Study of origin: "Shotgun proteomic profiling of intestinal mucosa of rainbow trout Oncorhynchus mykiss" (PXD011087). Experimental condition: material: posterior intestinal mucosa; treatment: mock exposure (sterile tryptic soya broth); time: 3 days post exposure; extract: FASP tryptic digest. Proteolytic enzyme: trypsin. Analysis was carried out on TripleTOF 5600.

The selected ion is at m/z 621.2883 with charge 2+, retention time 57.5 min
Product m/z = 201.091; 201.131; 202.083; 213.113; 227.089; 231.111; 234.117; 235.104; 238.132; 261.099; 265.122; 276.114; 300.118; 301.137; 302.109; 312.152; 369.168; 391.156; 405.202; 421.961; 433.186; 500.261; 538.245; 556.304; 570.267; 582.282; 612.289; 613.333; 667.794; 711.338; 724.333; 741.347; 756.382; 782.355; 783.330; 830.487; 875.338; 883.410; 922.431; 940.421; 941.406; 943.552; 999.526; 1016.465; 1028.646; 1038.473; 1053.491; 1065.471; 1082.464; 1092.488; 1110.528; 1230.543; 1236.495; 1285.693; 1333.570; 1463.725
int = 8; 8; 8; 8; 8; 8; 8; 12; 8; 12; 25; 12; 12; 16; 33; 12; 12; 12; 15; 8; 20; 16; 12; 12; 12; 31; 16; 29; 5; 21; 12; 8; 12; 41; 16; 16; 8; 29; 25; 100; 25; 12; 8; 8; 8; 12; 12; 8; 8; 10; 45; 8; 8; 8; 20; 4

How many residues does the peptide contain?
Residue count: 11.

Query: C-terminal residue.
Residue: arginine (R).

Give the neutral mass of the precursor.
1240.562 Da, the result of (m/z minus 1.00728) times 2.

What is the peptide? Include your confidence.
- MGLGTAEMFER | 99%

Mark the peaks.
y4: 582.282
precursor-H2O 2+: 612.289
y6: 782.355
y7: 883.410
y8: 940.421
y9: 1053.491
y10: 1110.528

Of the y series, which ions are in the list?
y4, y6, y7, y8, y9 and y10.

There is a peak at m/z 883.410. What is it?
m/z 883.410 is assigned as y7, that is, the last 7 residues (TAEMFER), charge 1+.

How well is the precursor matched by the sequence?
From the calculated m/z, 621.2863, an error of +3.2 ppm follows.